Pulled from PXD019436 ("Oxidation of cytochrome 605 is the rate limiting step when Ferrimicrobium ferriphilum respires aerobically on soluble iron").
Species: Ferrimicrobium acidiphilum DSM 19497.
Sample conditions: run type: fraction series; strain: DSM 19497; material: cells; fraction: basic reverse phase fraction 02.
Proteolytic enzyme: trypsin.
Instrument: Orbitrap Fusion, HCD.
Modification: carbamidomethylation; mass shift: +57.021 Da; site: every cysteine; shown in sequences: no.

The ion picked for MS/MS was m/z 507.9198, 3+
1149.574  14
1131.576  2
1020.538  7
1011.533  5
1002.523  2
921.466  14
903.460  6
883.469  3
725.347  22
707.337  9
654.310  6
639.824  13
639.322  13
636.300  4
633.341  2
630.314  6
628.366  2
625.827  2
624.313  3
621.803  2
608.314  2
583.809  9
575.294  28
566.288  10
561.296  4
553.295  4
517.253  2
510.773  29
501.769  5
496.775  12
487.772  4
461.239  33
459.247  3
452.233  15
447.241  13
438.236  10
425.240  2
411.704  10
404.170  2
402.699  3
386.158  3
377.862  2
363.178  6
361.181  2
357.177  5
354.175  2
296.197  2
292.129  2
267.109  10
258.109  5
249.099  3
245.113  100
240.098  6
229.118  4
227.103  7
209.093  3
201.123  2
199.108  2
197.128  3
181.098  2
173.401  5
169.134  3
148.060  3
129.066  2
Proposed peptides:
1. EHHLHAPVVEQPE, 0.99
Modified residues: none; Chemical formula: C67H100N20O21; Monoisotopic mass: 1520.7372 Da; Matched intensity: 82%; Cleavages seen: 11 of 12; Organism: Ferrimicrobium acidiphilum; Termini: one end was not made by the enzyme
Identified fragments: y1+ (148.06), y2+ (245.11), b2+ (267.11), b3+ (404.17), b4+ (517.25), b5+ (654.31), b6+ (725.35), b6++ (363.18), b7++ (411.70), b8+ (921.47), b8++ (461.24), b9+ (1020.54), b9++ (510.77), b10+ (1149.57), b10++ (575.29), b11++ (639.32), y2-H2O+ (227.10), b2-H2O+ (249.10), b3-H2O+ (386.16), b5-H2O+ (636.30), b6-H2O+ (707.34), b6-H2O++ (354.18), b7-H2O++ (402.70), b8-H2O+ (903.46), b8-H2O++ (452.23), b9-H2O+ (1002.52), b9-H2O++ (501.77), b10-H2O+ (1131.58), b10-H2O++ (566.29), b11-H2O++ (630.31), internal-PV-CO (169.13), internal-PV (197.13), internal-VE-CO (201.12), internal-VE (229.12), internal-EQ-H2O (240.10), internal-EQ (258.11), internal-PVV (296.20), internal-VEQ (357.18), internal-PVVE (425.24), internal-HLHA (459.25), internal-PVVEQ (553.30), b11++ isotope (639.82)